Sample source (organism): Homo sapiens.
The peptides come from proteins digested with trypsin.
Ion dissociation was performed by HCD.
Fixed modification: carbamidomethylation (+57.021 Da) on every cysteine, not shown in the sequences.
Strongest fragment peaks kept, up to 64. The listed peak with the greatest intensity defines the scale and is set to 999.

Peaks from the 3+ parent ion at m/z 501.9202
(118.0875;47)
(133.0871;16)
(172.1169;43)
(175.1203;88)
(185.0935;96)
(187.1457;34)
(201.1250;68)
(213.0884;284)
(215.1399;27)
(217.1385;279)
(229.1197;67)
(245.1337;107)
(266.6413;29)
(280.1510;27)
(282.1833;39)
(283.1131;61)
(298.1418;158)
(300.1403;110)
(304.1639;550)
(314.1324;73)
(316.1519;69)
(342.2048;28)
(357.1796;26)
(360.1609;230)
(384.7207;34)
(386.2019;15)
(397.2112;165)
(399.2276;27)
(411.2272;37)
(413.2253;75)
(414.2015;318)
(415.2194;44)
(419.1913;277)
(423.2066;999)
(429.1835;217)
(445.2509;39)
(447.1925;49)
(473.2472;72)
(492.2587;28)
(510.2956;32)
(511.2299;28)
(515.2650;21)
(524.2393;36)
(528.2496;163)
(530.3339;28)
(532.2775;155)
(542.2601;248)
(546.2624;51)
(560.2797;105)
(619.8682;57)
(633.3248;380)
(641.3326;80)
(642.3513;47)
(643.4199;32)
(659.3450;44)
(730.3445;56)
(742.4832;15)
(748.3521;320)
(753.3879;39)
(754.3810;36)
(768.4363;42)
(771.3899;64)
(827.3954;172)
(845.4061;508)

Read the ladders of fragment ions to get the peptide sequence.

The 3+ precursor ion, m/z 501.9202, has neutral mass 1502.739 Da.

Reading from the C-terminal end, the y series starts at water plus a proton (19.018):
y1 175.1203: +156.1025 = R
y2 304.1639: +129.0436 = E
y3 419.1913: +115.0274 = D
y4 532.2775: +113.0862 = L/I
y5 633.3248: +101.0473 = T
y6 748.3521: +115.0273 = D
y7 845.4061: +97.0540 = P
Gap between the last y ion and the whole peptide (MH+): 658.34 = a gap, not read here

From the N-terminus, the b series, with one proton (1.007) as its origin:
b2 245.1337: +244.1264 = a gap that may be F + P, or L/I + M (this step gives no order)
b3 360.1609: +115.0272 = tentatively D
b4 473.2472: +113.0863 = L/I
b5 560.2797: +87.0325 = S
b6 659.3450: +99.0653 = V

Sequence with mass gaps: [244.1264 Da][115.0272 Da]LSVPDTLDER. Read L as L or I.

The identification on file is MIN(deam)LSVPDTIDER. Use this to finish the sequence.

244.1264 Da is MI, whose residues add up to 244.125.
115.0272 Da is N(deam), whose residues add up to 115.027.
Whole peptide: calculated 1502.729 Da, measured 1502.739.

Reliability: 99%
Assigned peaks: 175.1203: y1 +R, 304.1639: y2 +E, 419.1913: y3 +D, 532.2775: y4 +I, 266.6413: y4 2+, 633.3248: y5 +T, 748.3521: y6 +D, 845.4061: y7 +P, 423.2066: y7 2+, 245.1337: b2 +MI, 360.1609: b3 +N(deam), 473.2472: b4 +L, 560.2797: b5 +S, 659.3450: b6 +V, 730.3445: y6-H2O, 827.3954: y7-H2O, 414.2015: y7-H2O 2+, 641.3326: b6-H2O, 217.1385: a2, 445.2509: a4, 185.0935: PD-CO internal, 187.1457: TI-CO internal, 201.1250: LS internal, 213.0884: PD internal, 215.1399: TI internal, 229.1197: IN(deam) internal, 298.1418: N(deam)LS-H2O internal, 316.1519: N(deam)LS internal, 342.2048: IN(deam)L internal, 415.2194: N(deam)LSV internal